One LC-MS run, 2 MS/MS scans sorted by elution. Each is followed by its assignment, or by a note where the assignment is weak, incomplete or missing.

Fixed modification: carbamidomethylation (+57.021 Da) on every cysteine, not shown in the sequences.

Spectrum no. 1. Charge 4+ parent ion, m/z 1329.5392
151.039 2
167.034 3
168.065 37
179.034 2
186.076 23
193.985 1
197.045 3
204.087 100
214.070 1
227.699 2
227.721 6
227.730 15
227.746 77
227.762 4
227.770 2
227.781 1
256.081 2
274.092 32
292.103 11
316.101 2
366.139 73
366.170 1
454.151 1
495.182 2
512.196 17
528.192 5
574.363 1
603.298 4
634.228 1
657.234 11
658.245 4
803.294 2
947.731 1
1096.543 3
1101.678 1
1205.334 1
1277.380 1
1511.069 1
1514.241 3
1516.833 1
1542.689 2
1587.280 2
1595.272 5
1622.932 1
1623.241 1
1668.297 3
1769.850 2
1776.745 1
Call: unidentified

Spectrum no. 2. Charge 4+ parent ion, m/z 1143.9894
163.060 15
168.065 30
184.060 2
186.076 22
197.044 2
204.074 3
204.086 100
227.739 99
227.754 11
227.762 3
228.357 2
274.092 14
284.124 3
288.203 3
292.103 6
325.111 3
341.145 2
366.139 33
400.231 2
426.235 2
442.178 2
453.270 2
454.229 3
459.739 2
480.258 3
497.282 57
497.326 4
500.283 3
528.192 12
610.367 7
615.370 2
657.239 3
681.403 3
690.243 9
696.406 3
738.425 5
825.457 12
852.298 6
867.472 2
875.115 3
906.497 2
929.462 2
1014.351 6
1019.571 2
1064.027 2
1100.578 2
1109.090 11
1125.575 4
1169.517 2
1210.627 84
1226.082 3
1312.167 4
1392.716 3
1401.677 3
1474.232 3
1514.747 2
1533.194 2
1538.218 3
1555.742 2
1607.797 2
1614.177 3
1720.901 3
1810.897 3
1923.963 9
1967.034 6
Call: not identified

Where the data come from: Enzyme used for proteolysis: trypsin. The method of fragmentation was HCD.